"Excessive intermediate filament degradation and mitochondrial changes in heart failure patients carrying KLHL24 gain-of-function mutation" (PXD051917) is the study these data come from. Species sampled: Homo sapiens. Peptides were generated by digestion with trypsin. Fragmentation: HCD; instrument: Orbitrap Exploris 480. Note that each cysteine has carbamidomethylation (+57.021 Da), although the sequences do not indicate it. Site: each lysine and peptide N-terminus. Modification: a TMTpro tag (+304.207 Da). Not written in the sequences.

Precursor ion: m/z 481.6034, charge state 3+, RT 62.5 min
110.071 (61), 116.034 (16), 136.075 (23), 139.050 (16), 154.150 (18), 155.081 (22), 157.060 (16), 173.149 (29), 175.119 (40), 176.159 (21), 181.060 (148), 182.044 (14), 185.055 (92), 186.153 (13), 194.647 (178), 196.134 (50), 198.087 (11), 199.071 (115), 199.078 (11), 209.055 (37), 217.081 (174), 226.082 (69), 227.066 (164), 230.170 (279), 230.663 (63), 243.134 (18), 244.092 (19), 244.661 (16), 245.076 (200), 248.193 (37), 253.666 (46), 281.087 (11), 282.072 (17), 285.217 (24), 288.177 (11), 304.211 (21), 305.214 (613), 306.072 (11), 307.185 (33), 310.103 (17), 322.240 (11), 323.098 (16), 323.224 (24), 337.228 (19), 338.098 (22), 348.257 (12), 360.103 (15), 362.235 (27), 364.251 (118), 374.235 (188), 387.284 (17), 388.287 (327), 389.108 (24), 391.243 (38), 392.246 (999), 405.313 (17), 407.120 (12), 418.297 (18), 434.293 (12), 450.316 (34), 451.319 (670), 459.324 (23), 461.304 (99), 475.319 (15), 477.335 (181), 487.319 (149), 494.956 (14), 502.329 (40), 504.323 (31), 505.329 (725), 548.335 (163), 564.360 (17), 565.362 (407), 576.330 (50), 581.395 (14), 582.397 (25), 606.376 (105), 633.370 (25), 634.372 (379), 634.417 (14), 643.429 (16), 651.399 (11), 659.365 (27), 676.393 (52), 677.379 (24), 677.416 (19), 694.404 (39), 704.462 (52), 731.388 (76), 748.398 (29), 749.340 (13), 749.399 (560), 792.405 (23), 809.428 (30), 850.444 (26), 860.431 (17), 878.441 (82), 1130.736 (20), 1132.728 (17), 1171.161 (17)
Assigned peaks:
392.246 → b1
505.329 → b2
451.319 → y1
305.214 → whole tag
749.399 → b4
565.362 → y2
634.372 → b3
245.076 → internal-ED
477.335 → a2
217.081 → internal-ED-CO
227.066 → internal-ED-H2O
548.335 → y2-NH3
487.319 → b2-H2O
364.251 → a1
606.376 → a3
878.441 → b5
731.388 → b4-H2O
226.082 → internal-EN-H2O
676.393 → y3-H2O
694.404 → y3
809.428 → y4
850.444 → a5
677.379 → y3-NH3
792.405 → y4-NH3
244.092 → internal-EN
243.134 → internal-LE
860.431 → b5-H2O
434.293 → y1-NH3
Best candidate: SLEDENK
Confidence: 99%
Precursor error: -1.8 ppm
Intensity explained: 68%
Cleavages seen: 6 of 6
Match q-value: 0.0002
Protein: Nestin (NES, P48681)
Protein positions: 702-708
Protein's organism: Homo sapiens
Residues the ladder does not order: none